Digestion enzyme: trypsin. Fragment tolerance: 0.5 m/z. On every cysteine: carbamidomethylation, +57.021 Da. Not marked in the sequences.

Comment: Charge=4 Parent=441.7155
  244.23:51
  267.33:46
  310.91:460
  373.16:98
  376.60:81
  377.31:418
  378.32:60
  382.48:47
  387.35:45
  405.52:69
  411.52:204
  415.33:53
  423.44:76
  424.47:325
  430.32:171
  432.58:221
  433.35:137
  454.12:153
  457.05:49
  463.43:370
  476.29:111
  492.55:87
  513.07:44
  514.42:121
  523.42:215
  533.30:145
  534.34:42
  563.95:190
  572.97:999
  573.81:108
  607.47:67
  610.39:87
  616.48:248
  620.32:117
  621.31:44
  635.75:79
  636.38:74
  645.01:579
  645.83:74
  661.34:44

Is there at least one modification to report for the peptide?
Nope.

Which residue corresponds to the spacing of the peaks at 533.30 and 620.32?
The spacing of 87.02 matches serine (S), whose residue mass is 87.03.

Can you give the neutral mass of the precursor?
It is 1762.833 Da, since (m/z − 1.00728) × 4 gives that value.

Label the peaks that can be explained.
377.31 y3; 476.29 y4; 533.30 y5; 267.33 y5(2+); 620.32 y6; 310.91 y6(2+); 387.35 b3; 661.34 b5; 523.42 b9(2+); 572.97 b10(2+); 616.48 b11(2+); 645.01 b12(2+); 463.43 b13(3+); 514.42 b9-H2O(2+); 563.95 b10-H2O(2+); 244.23 a2; 454.12 y9(2+) or y13-H2O(3+); 492.55 b14(3+) or y14-H2O(3+); 378.32 y3 M+1; 534.34 y5 M+1; 621.31 y6 M+1

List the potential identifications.
DRDHHPVSTVSGVSDR - 99%

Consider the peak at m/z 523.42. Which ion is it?
The peak at m/z 523.42 is the ion b9(2+), which here means the first 9 residues (DRDHHPVST), charge 2+.

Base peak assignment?
Ion: b10(2+). m/z: 572.97. Corresponds to the first 10 residues (DRDHHPVSTV), charge 2+.

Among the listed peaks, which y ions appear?
y3, y4, y5 and y6.